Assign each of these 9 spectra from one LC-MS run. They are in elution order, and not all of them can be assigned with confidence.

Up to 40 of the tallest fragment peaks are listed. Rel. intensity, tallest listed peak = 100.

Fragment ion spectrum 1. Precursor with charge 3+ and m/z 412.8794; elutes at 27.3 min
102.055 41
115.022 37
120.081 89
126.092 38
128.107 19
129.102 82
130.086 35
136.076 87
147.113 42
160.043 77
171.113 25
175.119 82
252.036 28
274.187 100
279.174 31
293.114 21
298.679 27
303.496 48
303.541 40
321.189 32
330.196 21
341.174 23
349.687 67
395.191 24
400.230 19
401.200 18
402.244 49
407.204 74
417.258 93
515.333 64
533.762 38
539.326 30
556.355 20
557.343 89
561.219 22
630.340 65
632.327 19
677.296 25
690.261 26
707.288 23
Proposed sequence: (ac)-KYEDEINKR - 80% / something else - 20%
Annotated peaks:
* 417.26 = y3
* 136.08 = imm(Y)
* 175.12 = y1
* 407.20 = precursor-NH3+++
* 102.06 = imm(E)
* 533.76 = y8++
* 321.19 = y5-H2O++
* 690.26 = b5-NH3
* 171.11 = b1
* 707.29 = b5
* 561.22 = b4-NH3
* 330.20 = y5++
* 400.23 = y3-NH3

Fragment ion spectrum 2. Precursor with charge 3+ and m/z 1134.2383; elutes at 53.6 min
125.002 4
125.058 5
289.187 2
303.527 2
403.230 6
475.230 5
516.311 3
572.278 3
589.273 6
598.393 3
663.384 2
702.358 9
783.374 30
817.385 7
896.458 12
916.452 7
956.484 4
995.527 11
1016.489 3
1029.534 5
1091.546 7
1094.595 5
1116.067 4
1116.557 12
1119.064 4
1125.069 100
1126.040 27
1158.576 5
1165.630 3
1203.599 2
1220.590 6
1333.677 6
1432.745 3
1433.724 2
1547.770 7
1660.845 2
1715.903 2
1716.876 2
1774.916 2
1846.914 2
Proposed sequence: SKVIGIDLGTTNSC(cam)VAVM(ox)EGGEAVVIPNPEGNR at M+1 - 85% / something else - 15%
Explained intensity: 27% | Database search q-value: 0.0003 | Stretches of unproven order: S1-I6, D7-V17, M18-E22, P27-N28, E30-R33
Annotated peaks:
* 783.37 = y7
* 896.46 = y8
* 995.53 = y9
* 1547.77 = b31-NH3++
* 1333.68 = y13-H2O
* 1094.60 = y10
* 475.23 = y4
* 1016.49 = b20-NH3++
* 1165.63 = y11
* 572.28 = y5
* 598.39 = b6
* 1715.90 = b17

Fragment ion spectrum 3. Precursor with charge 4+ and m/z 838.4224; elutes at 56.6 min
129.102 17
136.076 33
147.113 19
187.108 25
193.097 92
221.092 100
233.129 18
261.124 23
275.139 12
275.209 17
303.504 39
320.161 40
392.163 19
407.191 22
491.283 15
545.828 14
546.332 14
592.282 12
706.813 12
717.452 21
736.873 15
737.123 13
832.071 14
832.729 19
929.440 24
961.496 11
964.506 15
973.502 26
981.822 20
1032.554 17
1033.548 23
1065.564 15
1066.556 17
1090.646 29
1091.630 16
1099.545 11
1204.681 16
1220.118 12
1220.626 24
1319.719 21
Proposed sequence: GYVSPYMITDTDKM(ox)EAVLDNPYILITDKK at M+1 - 80% / GYVSPYM(ox)ITDTDKMEAVLDNPYILITDKK at M+1 - 10%
Annotated peaks, assuming the first:
* 221.09 = b2
* 193.10 = a2
* 320.16 = b3
* 136.08 = imm(Y)
* 1090.65 = y9
* 187.11 = y3-NH3++
* 1220.63 = y21++ M+1
* 261.12 = PY internal
* 407.19 = b4
* 1319.72 = y11
* 717.45 = y6
* 981.82 = y25+++
* 147.11 = y1
* 392.16 = PYM internal
* 233.13 = PY-CO internal
* 275.21 = y2
* 129.10 = y1-H2O
* 1204.68 = y10
* 491.28 = y4
* 546.33 = y9++ M+1
* 545.83 = y9++
* 1220.12 = y21++

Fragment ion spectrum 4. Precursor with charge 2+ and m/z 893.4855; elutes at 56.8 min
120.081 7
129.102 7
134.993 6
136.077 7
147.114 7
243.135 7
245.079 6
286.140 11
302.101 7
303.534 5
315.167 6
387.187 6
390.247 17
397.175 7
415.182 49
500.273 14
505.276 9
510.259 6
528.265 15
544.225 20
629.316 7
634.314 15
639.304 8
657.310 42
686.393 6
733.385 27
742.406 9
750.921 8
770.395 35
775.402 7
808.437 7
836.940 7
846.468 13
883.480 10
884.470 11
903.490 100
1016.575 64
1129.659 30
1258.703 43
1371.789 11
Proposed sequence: not identified

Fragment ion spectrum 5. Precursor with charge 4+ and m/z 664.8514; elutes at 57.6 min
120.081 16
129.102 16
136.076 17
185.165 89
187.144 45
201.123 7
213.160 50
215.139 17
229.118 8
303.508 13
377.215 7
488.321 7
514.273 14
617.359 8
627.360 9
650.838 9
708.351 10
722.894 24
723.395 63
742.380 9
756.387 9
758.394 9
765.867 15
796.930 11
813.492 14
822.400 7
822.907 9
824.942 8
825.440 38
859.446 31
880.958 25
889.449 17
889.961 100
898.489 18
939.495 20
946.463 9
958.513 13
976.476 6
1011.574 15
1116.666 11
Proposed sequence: TLETKPDLIIDDGGDLVTMLHTTR at M+2 - 99%
Explained intensity: 58% | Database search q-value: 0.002 | Stretches of unproven order: T1-L2, E3-L8, G13-L16, T22-R24
Annotated peaks:
* 889.96 = b17-NH3++
* 185.17 = LV-CO internal
* 213.16 = LV internal
* 187.14 = a2
* 859.45 = y7
* 898.49 = b8
* 215.14 = b2
* 765.87 = y14++
* 1011.57 = b9
* 514.27 = y4
* 958.51 = y8
* 708.35 = y13++
* 650.84 = y12++
* 627.36 = y5
* 822.91 = y15++ M+1
* 758.39 = y6
* 229.12 = DL internal
* 201.12 = VT internal
* 377.22 = y3
* 822.40 = y15++

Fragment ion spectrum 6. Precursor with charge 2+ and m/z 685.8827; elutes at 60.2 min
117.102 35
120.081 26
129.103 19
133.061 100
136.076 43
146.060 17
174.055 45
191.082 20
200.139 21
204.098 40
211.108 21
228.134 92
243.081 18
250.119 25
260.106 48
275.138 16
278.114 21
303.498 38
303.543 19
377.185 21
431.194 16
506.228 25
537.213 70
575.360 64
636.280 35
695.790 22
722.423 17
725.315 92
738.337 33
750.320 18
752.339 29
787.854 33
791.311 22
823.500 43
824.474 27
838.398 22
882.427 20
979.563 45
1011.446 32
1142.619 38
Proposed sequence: INYGVTFPLFAK at M+1 - 90%
Explained intensity: 29% | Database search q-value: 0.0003 | Stretches of unproven order: I1-N2, G4-T6, P8-K12
Annotated peaks:
* 228.13 = b2
* 575.36 = y5
* 979.56 = y9
* 136.08 = imm(Y)
* 1142.62 = y10
* 120.08 = imm(F)
* 200.14 = a2
* 211.11 = b2-NH3
* 129.10 = y1-H2O
* 722.42 = y6
* 431.19 = b4-NH3

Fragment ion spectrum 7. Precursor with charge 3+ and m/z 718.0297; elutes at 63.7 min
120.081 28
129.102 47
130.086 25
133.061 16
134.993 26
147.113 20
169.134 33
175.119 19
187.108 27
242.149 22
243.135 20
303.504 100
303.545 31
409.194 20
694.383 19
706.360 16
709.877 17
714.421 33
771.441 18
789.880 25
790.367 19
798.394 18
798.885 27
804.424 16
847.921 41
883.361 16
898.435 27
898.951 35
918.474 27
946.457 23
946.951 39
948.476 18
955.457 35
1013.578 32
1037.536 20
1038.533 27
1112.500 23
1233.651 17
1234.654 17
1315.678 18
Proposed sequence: AGINTVQELITKTEEDMMK at M+1 - 90%
Explained intensity: 36% | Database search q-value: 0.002 | Stretches of unproven order: A1-I3, Q7-I10, T11-K12, T13-D16
Annotated peaks:
* 129.10 = y1-H2O
* 847.92 = y14++
* 946.95 = y16-NH3++
* 955.46 = y16++
* 898.44 = y15++
* 789.88 = y13-NH3++
* 130.09 = y1-NH3
* 1112.50 = y9
* 946.46 = y16-H2O++
* 242.15 = b3
* 409.19 = y3
* 147.11 = y1
* 798.39 = y13++
* 883.36 = y7

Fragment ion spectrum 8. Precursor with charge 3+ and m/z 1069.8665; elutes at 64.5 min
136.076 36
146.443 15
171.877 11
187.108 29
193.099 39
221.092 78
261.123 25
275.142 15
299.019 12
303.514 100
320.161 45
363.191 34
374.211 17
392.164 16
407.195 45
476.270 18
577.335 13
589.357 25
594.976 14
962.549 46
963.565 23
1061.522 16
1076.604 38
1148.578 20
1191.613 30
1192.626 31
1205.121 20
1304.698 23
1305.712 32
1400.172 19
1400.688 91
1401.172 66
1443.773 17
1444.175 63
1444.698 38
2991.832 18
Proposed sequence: GYVSPYMITDTDKMEAVLDNPYILITDK at M+2 - 75% / GYVSPYMITDTDKMEAVLDN(deam)PYILITDK at M+1 - 15%
Annotated peaks, assuming the first:
* 221.09 = b2
* 962.55 = y8
* 320.16 = b3
* 407.20 = b4
* 193.10 = a2
* 1076.60 = y9
* 136.08 = imm(Y)
* 363.19 = y3
* 1305.71 = y11 M+1
* 1192.63 = y10 M+1
* 1191.61 = y10
* 187.11 = VS internal
* 589.36 = y5
* 261.12 = PY internal
* 1304.70 = y11
* 1400.17 = y24++
* 476.27 = y4
* 392.16 = PYM internal

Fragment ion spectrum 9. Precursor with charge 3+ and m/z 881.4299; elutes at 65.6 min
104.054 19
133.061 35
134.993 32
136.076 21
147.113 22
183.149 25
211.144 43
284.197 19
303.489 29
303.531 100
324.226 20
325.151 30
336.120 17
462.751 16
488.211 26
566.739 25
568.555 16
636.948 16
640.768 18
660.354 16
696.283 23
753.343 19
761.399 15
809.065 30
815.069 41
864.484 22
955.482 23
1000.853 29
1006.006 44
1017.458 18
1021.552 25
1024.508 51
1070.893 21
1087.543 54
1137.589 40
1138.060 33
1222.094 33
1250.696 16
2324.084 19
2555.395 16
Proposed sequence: M(ox)VHNGIEYGDMQLIC(cam)EAYQLLK at M+1 - 75% / MVHNGIEYGDM(ox)QLIC(cam)EAYQLLK at M+1 - 5% / MVH(ox)NGIEYGDMQLIC(cam)EAYQLLK at M+1 - 5%
Annotated peaks, assuming the first:
* 1024.51 = y8
* 1137.59 = y9
* 566.74 = b10++
* 696.28 = b12++
* 864.48 = y7
* 147.11 = y1
* 136.08 = imm(Y)
* 104.05 = imm(M)
* 1017.46 = b9
* 336.12 = YGD internal
* 1250.70 = y10

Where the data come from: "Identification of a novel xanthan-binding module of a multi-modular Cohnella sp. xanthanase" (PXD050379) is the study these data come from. The sample is from Cohnella sp. Sample details: strain: 56 VKM B-36720; genome: JAZDQE000000000; material: culture supernatant (secretome); extract: in-gel tryptic digest. Enzyme: trypsin. Which instrument and fragmentation? Q Exactive HF and HCD.